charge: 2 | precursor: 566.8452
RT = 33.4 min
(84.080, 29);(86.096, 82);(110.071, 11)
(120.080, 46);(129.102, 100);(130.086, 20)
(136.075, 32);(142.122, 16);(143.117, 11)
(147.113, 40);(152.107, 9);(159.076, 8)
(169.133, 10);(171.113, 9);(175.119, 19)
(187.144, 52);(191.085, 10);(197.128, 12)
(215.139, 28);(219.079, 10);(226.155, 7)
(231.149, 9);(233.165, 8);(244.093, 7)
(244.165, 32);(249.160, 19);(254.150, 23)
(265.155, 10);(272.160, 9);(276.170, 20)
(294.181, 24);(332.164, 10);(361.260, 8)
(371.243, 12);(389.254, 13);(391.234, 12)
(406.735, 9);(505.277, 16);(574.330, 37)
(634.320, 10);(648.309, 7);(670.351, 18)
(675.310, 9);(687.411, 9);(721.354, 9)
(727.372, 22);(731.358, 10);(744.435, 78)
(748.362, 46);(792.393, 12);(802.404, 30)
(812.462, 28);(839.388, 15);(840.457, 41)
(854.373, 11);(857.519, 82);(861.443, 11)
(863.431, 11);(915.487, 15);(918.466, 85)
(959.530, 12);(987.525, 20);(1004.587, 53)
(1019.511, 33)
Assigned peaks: immonium K-NH3 84.080 | immonium L/I 86.096 | immonium F 120.080 | y1+ 175.119 | int(IGT-H2O) 254.150 | int(IGT) 272.160 | b2+ 276.170 | a3+ 361.260 | b3-H2O+ 371.243 | b3+ 389.254 | y6+ 574.330 | y7+ 687.411 | y8+ 744.435 | y9+ 857.519 | y10+ 1004.587
Match: KFIGIGTALGR
P(correct): 0.99
Modifications: none
Chemical formula: C52H89N15O13
Explained intensity: 34%
Bond coverage: 6 of 10
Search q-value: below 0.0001
Precursor neutral mass: 1131.676 Da

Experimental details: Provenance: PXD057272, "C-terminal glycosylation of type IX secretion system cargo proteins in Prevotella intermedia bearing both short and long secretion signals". The sample was obtained from Prevotella intermedia ATCC 25611 = DSM 20706. Cleavage enzyme: trypsin. Spectra from Orbitrap Fusion Lumos.